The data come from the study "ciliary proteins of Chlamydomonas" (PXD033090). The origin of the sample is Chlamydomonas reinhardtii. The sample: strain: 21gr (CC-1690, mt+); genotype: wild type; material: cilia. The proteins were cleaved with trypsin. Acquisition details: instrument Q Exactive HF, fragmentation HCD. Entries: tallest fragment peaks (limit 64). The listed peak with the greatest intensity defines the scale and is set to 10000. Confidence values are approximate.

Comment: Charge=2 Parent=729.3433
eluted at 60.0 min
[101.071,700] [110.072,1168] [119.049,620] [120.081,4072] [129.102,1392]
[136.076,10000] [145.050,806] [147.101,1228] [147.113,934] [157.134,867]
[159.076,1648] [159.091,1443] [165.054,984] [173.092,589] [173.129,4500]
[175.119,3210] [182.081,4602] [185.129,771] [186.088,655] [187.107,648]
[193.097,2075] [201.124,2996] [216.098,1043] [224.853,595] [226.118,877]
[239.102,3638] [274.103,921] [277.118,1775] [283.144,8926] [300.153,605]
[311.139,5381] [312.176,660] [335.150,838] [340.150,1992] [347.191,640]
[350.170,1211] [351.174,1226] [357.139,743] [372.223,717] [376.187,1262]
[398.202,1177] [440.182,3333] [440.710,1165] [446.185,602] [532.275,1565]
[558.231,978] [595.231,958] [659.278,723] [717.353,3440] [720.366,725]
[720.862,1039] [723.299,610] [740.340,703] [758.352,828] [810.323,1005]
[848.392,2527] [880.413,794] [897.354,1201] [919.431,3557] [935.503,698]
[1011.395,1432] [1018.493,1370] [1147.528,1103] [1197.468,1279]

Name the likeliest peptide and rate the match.
YFEVAMGQGQAEK
Reliability: 0.99
Other possibilities: none close

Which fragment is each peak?
imm. Y = 136.08, a2 = 283.14, b2 = 311.14, imm. F = 120.08, y9 = 919.43, y7 = 717.35, b3 = 440.18, y8 = 848.39, internal FE = 277.12, y5 = 532.28, y1-H2O = 129.10, y10 = 1018.49, internal FEV = 376.19, y1 = 147.11, imm. Q = 101.07, internal GQ = 186.09, y3 = 347.19, internal EVA = 300.15

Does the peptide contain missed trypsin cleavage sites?
Zero.

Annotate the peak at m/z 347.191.
Ion: y3. m/z: 347.191. Corresponds to the last 3 residues (AEK), charge 1+.

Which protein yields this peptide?
Cytoplasmic dynein 2 heavy chain 1 (DHC1B, Q9SMH5), residues 3763 to 3775; the same sequence is also encoded elsewhere (other genes: 1).